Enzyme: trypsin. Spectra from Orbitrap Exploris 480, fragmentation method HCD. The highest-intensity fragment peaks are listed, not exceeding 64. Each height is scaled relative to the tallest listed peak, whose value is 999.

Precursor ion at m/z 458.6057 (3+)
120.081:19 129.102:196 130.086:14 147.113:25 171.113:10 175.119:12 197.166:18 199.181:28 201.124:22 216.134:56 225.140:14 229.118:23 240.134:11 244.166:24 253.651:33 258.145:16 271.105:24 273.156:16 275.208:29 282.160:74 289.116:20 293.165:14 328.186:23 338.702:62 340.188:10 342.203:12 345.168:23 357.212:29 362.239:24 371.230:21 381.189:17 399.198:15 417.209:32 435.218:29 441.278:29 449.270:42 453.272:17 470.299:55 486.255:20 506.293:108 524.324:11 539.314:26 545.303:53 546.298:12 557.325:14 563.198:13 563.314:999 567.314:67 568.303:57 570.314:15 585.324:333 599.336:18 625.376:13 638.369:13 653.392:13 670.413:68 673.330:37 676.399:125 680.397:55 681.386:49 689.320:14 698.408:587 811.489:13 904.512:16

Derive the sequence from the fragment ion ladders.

The 3+ precursor at m/z 458.6057 corresponds to a neutral mass of 1372.795 Da.

y series read C-terminus first; origin at water plus a proton (19.018):
y1 147.113: +128.095 = K
y2 275.208: +128.095 = K
y3 362.239: +87.031 = S
y4 449.270: +87.031 = S
y5 506.293: +57.023 = G
y6 563.314: +57.021 = G
y7 676.399: +113.085 = L/I
y9 904.512: +228.113 = a gap that may be D + L/I, or E + V, or M + P (this step gives no order)
MH+ - last y ion: 469.29 = a gap of unknown composition

b series, read from the N-terminus, beginning at a proton (1.007):
b2 258.145: +257.138 = a gap that may be E + K, or R + T (this step gives no order)
b3 357.212: +99.067 = V
b4 470.299: +113.087 = L/I
b5 585.324: +115.025 = D
b6 698.408: +113.084 = L/I
b7 811.489: +113.081 = L/I

The steps fix [257.138 Da]VLDLLGGSSKK, where a mass stands for residues that they leave open. Mass does not tell L from I, so L stands for either.

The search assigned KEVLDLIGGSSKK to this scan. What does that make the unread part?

257.138 Da is KE, whose residues add up to 257.138.
Calculated mass 1372.793 Da; observed 1372.795 Da.

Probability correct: 99%
What each peak is: y1-18 129.102; y1-17 130.086; y1 147.113; int IG 171.113; int EV-28 201.124; y4-18^2 216.134; y4^2 225.140; int EV 229.118; b2-18 240.134; y5^2 253.651; b2 258.145; y6-18^2 273.156; y2 275.208; y6^2 282.160; int GGSS 289.116; b5^2 293.165; int VLD 328.186; y7^2 338.702; b3-17 340.188; int EVL 342.203; b3 357.212; y3 362.239; y4 449.270; b4-17 453.272; b4 470.299; y5 506.293; y6-18 545.303; y6 563.314; b5-18 567.314; b5-17 568.303; b5 585.324; a6 670.413; y7 676.399; b6-18 680.397; b6-17 681.386; b6 698.408; b7 811.489; y9 904.512